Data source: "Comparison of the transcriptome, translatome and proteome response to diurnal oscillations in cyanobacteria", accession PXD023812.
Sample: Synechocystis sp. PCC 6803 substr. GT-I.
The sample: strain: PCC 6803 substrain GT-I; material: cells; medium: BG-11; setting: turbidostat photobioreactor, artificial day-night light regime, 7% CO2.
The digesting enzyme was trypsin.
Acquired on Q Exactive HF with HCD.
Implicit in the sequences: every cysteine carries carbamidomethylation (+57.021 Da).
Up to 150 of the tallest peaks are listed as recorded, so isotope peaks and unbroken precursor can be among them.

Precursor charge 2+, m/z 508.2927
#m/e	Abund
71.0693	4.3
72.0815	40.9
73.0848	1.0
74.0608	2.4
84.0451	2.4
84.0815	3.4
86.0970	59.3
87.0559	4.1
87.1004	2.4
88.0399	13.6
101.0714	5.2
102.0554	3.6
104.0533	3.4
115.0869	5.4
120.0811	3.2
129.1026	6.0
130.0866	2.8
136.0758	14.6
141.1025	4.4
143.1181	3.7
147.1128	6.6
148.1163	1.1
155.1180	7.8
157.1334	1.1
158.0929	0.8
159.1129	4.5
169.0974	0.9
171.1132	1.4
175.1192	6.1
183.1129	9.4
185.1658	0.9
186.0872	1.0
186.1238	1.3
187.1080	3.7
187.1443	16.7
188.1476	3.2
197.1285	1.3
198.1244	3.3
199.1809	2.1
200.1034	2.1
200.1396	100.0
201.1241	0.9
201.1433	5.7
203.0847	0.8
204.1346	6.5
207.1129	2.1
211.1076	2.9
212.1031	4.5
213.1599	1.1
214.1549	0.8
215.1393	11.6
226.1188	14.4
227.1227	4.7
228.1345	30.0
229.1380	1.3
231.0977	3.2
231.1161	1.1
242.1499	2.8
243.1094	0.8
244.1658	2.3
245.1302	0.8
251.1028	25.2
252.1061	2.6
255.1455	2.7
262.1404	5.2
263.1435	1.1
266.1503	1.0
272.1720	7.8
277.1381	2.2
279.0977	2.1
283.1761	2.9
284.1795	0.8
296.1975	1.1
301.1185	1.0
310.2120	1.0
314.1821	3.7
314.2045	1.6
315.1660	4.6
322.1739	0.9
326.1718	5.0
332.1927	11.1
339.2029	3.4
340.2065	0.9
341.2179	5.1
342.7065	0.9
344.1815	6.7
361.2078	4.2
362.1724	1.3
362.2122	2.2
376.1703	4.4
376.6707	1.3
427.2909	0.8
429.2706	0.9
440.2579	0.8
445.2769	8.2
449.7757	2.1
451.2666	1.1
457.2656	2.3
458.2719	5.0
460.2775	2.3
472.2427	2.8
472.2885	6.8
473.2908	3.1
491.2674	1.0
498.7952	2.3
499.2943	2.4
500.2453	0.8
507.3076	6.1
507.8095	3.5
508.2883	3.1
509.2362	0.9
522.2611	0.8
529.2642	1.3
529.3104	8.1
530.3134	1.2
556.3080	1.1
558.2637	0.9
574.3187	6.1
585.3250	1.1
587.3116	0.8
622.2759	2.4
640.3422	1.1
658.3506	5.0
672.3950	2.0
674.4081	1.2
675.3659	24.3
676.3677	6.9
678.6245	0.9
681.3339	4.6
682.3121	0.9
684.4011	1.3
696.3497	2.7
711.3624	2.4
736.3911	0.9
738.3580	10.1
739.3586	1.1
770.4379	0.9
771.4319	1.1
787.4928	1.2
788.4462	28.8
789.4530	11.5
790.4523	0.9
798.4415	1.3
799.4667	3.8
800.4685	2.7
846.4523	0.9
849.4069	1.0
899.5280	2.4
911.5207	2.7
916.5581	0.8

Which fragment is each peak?
a2: 200.14
imm(L/I): 86.10
b2: 228.13
y7: 788.45
y6: 675.37
internal-IT-CO: 187.14
internal-IT: 215.14
y7 isotope: 789.45
y3: 332.19
y4: 445.28
y6 isotope: 676.37
internal-ITE: 344.18
y1: 147.11
y2: 204.13
y5: 574.32
y1-H2O: 129.10
a2 isotope: 201.14
imm(Q): 101.07
b3: 341.22
internal-ITE-H2O: 326.17
y3-NH3: 315.17
a1: 87.06
y3-H2O: 314.18
y2-NH3: 187.11
imm(E): 102.06
imm(K-NH3): 84.08
internal-IT-CO isotope: 188.15
internal-TE: 231.10
b2-NH3: 211.11
internal-IQ: 242.15
internal-TEIQ: 472.24
y1-NH3: 130.09
imm(E-H2O): 84.05
imm(T): 74.06
imm(L/I) isotope: 87.10
internal-IITE: 457.27
y2-H2O: 186.12
b2 isotope: 229.14
internal-IT-H2O: 197.13
y7-NH3: 771.43
y8++: 451.27
y5-H2O: 556.31
y1 isotope: 148.12
internal-QG: 186.09
y7-H2O: 770.44
y7 2nd isotope: 790.45
internal-QG-CO: 158.09
internal-IQ-CO: 214.15

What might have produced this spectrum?
NIITEIQGK
Estimated probability: 99%
Alternatives: none close

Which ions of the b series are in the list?
b2 and b3.